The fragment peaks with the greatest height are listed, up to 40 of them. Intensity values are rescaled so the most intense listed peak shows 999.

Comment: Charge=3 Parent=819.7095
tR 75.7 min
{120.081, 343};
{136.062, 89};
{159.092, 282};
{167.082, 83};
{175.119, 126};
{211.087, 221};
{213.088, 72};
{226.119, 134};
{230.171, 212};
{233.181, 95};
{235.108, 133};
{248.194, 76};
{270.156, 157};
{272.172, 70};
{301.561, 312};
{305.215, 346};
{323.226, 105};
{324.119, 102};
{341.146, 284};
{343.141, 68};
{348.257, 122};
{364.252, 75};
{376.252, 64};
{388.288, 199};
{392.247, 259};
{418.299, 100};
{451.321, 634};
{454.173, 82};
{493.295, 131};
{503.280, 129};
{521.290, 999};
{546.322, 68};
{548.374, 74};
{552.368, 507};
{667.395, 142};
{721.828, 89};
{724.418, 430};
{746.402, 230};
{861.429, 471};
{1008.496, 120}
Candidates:
* [TMTpro]-SEPQDFQEDS[Phospho]WGDTK[TMTpro] | confident
PTMs: a TMTpro tag on the N-terminus, phosphorylation on S10 and a TMTpro tag on K15
Molecular formula: C91[13C]14H156N21[15N]4O40P
Bonds covered: 9 of 14
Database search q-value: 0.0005
Protein match: Microtubule-associated protein 1A (Map1a, Q9QYR6)
Residues: 1014-1028
Taxon: Mus musculus
Observed mass: 2456.107 Da
Stretches of unproven order: P3-Q4, Q7-W11
Annotated peaks:
{120.081, 343} imm F;
{136.062, 89} unknown;
{159.092, 282} imm W;
{167.082, 83} unknown;
{175.119, 126} unknown;
{211.087, 221} unknown;
{213.088, 72} unknown;
{226.119, 134} int. PQ;
{230.171, 212} unknown;
{233.181, 95} unknown;
{235.108, 133} unknown;
{248.194, 76} unknown;
{270.156, 157} unknown;
{272.172, 70} unknown;
{301.561, 312} unknown;
{305.215, 346} intact tag;
{323.226, 105} unknown;
{324.119, 102} unknown;
{341.146, 284} int. PQD;
{343.141, 68} unknown;
{348.257, 122} unknown;
{364.252, 75} a1;
{376.252, 64} unknown;
{388.288, 199} unknown;
{392.247, 259} b1;
{418.299, 100} unknown;
{451.321, 634} y1;
{454.173, 82} unknown;
{493.295, 131} a2;
{503.280, 129} b2-H2O;
{521.290, 999} b2;
{546.322, 68} unknown;
{548.374, 74} unknown;
{552.368, 507} y2;
{667.395, 142} y3;
{721.828, 89} unknown;
{724.418, 430} y4;
{746.402, 230} b4;
{861.429, 471} b5;
{1008.496, 120} b6

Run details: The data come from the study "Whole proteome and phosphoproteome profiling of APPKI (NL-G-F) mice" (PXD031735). The biological source of the sample is Mus musculus. Experimental condition: material: brain. The protease here was trypsin. Instrument and fragmentation method: Q Exactive HF, HCD.